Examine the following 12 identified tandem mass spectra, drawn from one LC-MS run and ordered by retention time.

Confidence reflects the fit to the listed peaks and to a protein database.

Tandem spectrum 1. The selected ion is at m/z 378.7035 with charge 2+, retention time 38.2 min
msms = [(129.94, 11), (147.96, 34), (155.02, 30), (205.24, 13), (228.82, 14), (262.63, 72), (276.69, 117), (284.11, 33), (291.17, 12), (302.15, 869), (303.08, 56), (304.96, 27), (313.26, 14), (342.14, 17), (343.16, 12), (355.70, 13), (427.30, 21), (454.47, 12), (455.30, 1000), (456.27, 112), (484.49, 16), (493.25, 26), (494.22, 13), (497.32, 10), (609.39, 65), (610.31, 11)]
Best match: GRQIPGE
Confidence: confident, 99%
Other possibilities: none
Modified residues: none | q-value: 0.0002 | Organism: Schizosaccharomyces pombe | Neutral mass: 755.392 Da
Marked peaks: 455.30 is b(4), 302.15 is y(3), 276.69 is b(5)²⁺, 456.27 is b(4) M+1, 609.39 is b(6), 147.96 is y(1), 284.11 is y(3)-H2O, 427.30 is a(4), 610.31 is b(6) M+1

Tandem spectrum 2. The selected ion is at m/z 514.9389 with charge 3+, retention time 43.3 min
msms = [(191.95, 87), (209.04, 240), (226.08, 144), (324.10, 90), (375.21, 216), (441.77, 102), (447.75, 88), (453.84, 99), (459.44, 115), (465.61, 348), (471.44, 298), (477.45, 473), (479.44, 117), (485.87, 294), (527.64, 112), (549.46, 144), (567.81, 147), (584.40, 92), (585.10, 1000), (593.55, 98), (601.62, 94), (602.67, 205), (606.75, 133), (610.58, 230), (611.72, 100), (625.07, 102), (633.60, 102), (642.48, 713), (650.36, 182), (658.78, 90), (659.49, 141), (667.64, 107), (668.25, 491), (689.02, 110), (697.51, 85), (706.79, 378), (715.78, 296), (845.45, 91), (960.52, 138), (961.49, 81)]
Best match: AHDKAQRFVDDKL
Confidence: confident, 99%
Other possibilities: none
Modified residues: none | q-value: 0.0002 | Organism: Schizosaccharomyces pombe | Neutral mass: 1541.795 Da
Marked peaks: 585.10 is b(10)²⁺, 642.48 is b(11)²⁺, 668.25 is y(11)²⁺, 477.45 is b(8)²⁺, 706.79 is b(12)²⁺, 471.44 is b(12)³⁺, 209.04 is b(2), 610.58 is y(10)²⁺, 375.21 is y(3), 527.64 is b(9)²⁺, 324.10 is b(3), 697.51 is b(12)-H2O²⁺

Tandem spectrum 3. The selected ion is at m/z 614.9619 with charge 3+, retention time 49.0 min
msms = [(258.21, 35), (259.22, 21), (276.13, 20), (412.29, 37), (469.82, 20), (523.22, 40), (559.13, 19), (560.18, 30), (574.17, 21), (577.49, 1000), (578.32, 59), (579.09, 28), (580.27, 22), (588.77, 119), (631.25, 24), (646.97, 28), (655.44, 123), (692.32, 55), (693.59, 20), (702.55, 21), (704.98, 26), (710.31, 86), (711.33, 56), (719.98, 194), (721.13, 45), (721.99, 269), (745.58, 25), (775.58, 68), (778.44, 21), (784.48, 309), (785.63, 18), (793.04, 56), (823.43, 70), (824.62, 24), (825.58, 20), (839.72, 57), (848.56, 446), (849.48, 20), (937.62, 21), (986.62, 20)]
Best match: SAIHTTVINKEDEEQE
Confidence: confident, 99%
Other possibilities: none
Modified residues: none | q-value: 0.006 | Organism: Schizosaccharomyces pombe | Neutral mass: 1841.864 Da
Marked peaks: 848.56 is b(15)²⁺, 784.48 is b(14)²⁺, 719.98 is b(13)²⁺, 655.44 is b(12)²⁺, 588.77 is b(11)-H2O²⁺, 710.31 is b(7), 823.43 is b(8), 692.32 is b(7)-H2O, 412.29 is b(8)²⁺, 258.21 is y(2)-H2O, 824.62 is b(8) M+1, 631.25 is y(5)-H2O, 937.62 is b(9), 276.13 is y(2)

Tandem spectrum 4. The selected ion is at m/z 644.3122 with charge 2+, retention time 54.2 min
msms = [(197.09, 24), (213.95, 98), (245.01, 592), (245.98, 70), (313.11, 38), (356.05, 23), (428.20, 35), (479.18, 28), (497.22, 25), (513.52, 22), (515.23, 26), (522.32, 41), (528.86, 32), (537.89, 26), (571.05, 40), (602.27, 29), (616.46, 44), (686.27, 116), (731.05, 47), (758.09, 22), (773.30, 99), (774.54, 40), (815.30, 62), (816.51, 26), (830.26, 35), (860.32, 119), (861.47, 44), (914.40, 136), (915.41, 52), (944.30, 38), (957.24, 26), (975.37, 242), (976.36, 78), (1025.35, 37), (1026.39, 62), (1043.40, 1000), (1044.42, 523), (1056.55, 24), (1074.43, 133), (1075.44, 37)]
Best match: VNVDSSGRVEPE
Confidence: confident, 99%
Other possibilities: none
Modified residues: none | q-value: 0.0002 | Organism: Schizosaccharomyces pombe | Neutral mass: 1286.610 Da
Marked peaks: 1043.40 is b(10), 245.01 is y(2), 1044.42 is b(10) M+1, 975.37 is y(9), 914.40 is b(9), 1074.43 is y(10), 860.32 is y(8), 686.27 is y(6), 773.30 is y(7), 213.95 is b(2), 976.36 is y(9) M+1, 815.30 is b(8), 1026.39 is b(10)-NH3, 915.41 is b(9) M+1, 861.47 is y(8) M+1, 313.11 is b(3), 1025.35 is b(10)-H2O, 1075.44 is y(10) M+1, 428.20 is b(4), 602.27 is b(6), 515.23 is b(5), 537.89 is y(10)²⁺, 497.22 is b(5)-H2O, 197.09 is b(2)-NH3, 1056.55 is y(10)-H2O, 356.05 is y(3)-H2O

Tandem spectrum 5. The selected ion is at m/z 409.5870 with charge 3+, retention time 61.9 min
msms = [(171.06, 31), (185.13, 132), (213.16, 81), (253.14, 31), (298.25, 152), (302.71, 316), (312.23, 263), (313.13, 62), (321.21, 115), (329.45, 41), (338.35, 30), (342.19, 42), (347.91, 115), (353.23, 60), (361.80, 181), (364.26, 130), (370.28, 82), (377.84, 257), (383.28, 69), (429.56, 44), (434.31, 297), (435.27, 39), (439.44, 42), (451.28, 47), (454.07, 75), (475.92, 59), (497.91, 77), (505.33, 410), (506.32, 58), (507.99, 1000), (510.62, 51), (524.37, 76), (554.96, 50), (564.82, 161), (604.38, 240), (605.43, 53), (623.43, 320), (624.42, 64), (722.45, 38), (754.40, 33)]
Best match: GKALPGVVALSSK
Confidence: confident, 99%
Other possibilities: none
Modified residues: none | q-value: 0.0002 | Organism: Schizosaccharomyces pombe | Neutral mass: 1225.739 Da
Marked peaks: 505.33 is y(5), 623.43 is b(7), 302.71 is y(6)²⁺, 434.31 is y(4), 312.23 is b(7)²⁺, 604.38 is y(6), 361.80 is b(8)²⁺, 321.21 is y(3), 370.28 is b(4), 524.37 is b(6), 454.07 is b(10)²⁺, 624.42 is b(7) M+1, 435.27 is y(4) M+1, 722.45 is b(8), 253.14 is y(5)²⁺

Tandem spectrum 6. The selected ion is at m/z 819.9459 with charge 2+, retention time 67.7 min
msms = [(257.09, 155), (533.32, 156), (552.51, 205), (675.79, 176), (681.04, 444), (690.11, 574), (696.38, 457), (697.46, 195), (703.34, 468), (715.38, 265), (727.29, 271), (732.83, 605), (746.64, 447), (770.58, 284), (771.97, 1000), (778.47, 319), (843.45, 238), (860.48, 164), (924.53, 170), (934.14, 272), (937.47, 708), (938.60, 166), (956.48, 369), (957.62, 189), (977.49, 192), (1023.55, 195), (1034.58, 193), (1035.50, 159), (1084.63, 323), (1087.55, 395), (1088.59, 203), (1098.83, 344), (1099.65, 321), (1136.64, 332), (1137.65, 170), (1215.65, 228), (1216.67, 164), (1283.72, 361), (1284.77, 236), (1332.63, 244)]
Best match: GQAVAQKIGAYKYLE
Confidence: confident, 99%
Other possibilities: none
Modified residues: none | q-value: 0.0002 | Organism: Schizosaccharomyces pombe | Neutral mass: 1637.877 Da
Marked peaks: 690.11 is b(13)²⁺, 746.64 is b(14)²⁺, 1087.55 is b(11), 956.48 is y(8), 1283.72 is y(11), 1084.63 is y(9), 778.47 is b(8)-H2O, 727.29 is y(13)²⁺, 715.38 is y(5), 843.45 is y(7), 1284.77 is y(11) M+1, 1215.65 is b(12), 552.51 is y(4), 1088.59 is b(11) M+1, 957.62 is y(8) M+1, 924.53 is b(10), 1216.67 is b(12) M+1, 257.09 is b(3)

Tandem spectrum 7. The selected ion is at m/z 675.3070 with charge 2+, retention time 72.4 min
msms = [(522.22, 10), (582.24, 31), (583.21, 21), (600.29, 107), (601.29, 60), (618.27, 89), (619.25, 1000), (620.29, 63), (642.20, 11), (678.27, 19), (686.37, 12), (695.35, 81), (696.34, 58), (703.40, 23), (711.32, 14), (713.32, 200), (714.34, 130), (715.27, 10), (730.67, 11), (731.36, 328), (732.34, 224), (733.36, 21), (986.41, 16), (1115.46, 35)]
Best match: SLSSNEIPSAESE
Confidence: probable, 90%
Other possibilities: none
Modified residues: none | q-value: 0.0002 | Organism: Schizosaccharomyces pombe | Neutral mass: 1348.599 Da
Marked peaks: 619.25 is y(6), 731.36 is b(7), 732.34 is y(7), 713.32 is b(7)-H2O, 600.29 is b(6)-H2O, 618.27 is b(6), 620.29 is y(6) M+1, 1115.46 is b(11), 703.40 is a(7), 733.36 is y(7) M+1, 522.22 is y(5)

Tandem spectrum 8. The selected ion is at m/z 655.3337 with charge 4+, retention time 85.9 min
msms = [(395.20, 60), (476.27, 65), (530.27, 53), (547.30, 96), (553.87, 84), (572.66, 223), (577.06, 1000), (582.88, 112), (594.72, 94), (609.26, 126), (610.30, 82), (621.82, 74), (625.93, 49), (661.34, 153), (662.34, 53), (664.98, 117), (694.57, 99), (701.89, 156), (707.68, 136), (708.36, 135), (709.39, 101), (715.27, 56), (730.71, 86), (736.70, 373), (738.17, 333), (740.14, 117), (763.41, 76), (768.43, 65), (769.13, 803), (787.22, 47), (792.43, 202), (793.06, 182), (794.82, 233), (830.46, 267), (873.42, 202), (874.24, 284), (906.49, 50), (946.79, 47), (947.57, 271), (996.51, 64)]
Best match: QDAPSQVFSAISKQLNDKNATARE
Confidence: confident, 99%
Other possibilities: none
Modified residues: none | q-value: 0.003 | Organism: Schizosaccharomyces pombe | Neutral mass: 2617.306 Da
Marked peaks: 769.13 is y(21)³⁺, 736.70 is y(20)³⁺, 738.17 is y(13)²⁺, 794.82 is y(14)²⁺, 873.42 is b(8) or y(16)²⁺, 661.34 is y(6), 707.68 is y(19)³⁺, 708.36 is b(7)-H2O, 609.26 is b(6)-H2O, 664.98 is y(18)³⁺, 582.88 is y(16)³⁺, 694.57 is y(12)²⁺, 547.30 is y(5), 553.87 is y(15)³⁺, 476.27 is y(4), 996.51 is y(18)²⁺, 715.27 is b(20)³⁺, 662.34 is y(6) M+1, 906.49 is b(17)-H2O²⁺

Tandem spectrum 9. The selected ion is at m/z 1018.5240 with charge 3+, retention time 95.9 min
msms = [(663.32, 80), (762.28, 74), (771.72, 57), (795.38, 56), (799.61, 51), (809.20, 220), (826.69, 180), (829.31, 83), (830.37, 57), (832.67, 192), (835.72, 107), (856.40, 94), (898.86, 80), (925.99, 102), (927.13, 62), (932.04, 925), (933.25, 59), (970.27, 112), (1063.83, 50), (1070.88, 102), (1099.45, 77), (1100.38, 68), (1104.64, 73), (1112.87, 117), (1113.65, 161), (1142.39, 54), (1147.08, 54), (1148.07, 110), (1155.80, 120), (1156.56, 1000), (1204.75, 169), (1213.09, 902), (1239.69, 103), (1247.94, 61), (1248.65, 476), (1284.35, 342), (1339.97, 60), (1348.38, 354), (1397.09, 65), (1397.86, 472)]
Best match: IAHDLINQYNADTTVKNNDGLIAAQVIE
Confidence: probable, 90%
Other possibilities: none
Modified residues: none | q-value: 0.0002 | Organism: Schizosaccharomyces pombe | Neutral mass: 3052.550 Da
Marked peaks: 1156.56 is b(21)²⁺, 932.04 is b(26)³⁺, 1213.09 is b(22)²⁺, 832.67 is b(23)³⁺, 826.69 is b(15)-H2O²⁺ or b(23)-H2O³⁺, 835.72 is b(15)²⁺, 1070.88 is b(19)²⁺, 856.40 is y(8) or b(24)³⁺, 663.32 is b(6), 1099.45 is b(20)²⁺, 1397.09 is b(26)²⁺, 1147.08 is b(21)-H2O²⁺

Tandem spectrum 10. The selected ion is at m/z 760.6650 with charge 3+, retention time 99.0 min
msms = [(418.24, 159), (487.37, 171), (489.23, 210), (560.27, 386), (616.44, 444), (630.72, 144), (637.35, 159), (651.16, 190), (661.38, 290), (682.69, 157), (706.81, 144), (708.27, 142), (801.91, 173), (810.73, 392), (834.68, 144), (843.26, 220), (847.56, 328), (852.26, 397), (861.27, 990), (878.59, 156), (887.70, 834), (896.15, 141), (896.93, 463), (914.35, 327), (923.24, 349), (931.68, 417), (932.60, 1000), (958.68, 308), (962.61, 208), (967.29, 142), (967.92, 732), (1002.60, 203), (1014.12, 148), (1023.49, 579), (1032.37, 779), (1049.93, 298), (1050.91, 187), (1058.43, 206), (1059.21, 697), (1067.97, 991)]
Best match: GAGDWNTTGAAQTSDWTAAAEAQ
Confidence: probable, 90%
Other possibilities: none
Modified residues: none | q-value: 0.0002 | Organism: Schizosaccharomyces pombe | Neutral mass: 2278.973 Da
Marked peaks: 861.27 is b(17)²⁺, 887.70 is b(18)-H2O²⁺, 1032.37 is b(21)²⁺, 967.92 is b(20)²⁺, 616.44 is b(13)²⁺, 931.68 is b(10), 852.26 is b(17)-H2O²⁺, 810.73 is b(16)²⁺, 560.27 is y(6), 923.24 is b(19)-H2O²⁺, 847.56 is y(8), 958.68 is b(20)-H2O²⁺, 661.38 is y(7), 489.23 is y(5), 962.61 is y(9), 1002.60 is b(11), 651.16 is b(14)-H2O²⁺, 487.37 is b(5), 418.24 is y(4)

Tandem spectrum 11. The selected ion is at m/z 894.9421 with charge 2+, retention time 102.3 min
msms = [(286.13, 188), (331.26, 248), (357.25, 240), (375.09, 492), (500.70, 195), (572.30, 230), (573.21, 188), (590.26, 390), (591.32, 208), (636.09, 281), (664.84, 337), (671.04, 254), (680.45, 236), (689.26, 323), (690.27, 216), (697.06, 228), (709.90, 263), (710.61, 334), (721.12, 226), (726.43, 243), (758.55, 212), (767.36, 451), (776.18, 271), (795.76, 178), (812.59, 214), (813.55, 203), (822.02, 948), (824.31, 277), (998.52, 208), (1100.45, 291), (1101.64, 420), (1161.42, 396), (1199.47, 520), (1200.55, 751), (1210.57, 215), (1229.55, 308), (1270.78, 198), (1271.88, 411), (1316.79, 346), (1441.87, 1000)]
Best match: (+42.01)-SSSAVSPKQWVAGLNSE
Confidence: probable, 90%
Other possibilities: none
Modified residues: acetylation on the N-terminus | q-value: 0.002 | Organism: Schizosaccharomyces pombe | Neutral mass: 1787.870 Da
Marked peaks: 1199.47 is b(11), 375.09 is b(4), 590.26 is y(6), 689.26 is y(7), 1100.45 is b(10), 1210.57 is y(11)-H2O, 286.13 is b(3)-H2O

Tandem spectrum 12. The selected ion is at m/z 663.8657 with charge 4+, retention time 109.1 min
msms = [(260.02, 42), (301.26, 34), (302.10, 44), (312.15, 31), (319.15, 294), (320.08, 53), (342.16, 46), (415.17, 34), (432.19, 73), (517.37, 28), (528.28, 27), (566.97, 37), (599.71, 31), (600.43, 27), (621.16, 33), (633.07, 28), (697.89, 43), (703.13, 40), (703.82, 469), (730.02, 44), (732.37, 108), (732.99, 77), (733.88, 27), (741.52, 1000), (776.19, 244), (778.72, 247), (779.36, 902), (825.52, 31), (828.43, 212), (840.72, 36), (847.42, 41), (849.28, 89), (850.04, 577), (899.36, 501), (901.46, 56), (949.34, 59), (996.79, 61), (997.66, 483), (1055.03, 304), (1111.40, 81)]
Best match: NGFILDPVVFSPQHTVGDVLKIKE
Confidence: probable, 90%
Other possibilities: none
Modified residues: none | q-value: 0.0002 | Organism: Schizosaccharomyces pombe | Neutral mass: 2651.434 Da
Marked peaks: 741.52 is y(20)³⁺, 899.36 is y(16)²⁺, 703.82 is y(19)³⁺, 1055.03 is y(19)²⁺, 319.15 is b(3), 778.72 is y(21)³⁺, 776.19 is y(14)²⁺ or b(14)²⁺, 828.43 is a(8), 732.37 is y(13)²⁺, 849.28 is y(15)²⁺, 1111.40 is y(20)²⁺, 432.19 is b(4), 901.46 is y(8), 302.10 is b(3)-NH3, 415.17 is b(4)-NH3, 517.37 is y(4), 528.28 is b(5)-NH3

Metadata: This sample is of Schizosaccharomyces pombe OY26 origin. Recorded for this sample: strain: oy26; material: whole cell lysate; extract: in-gel digest with GluC. Protease used: Glu-C. Instrument used: LTQ Orbitrap Elite. Fragmentation used: CID. Fragments were measured at unit resolution, so match them within 0.5 m/z.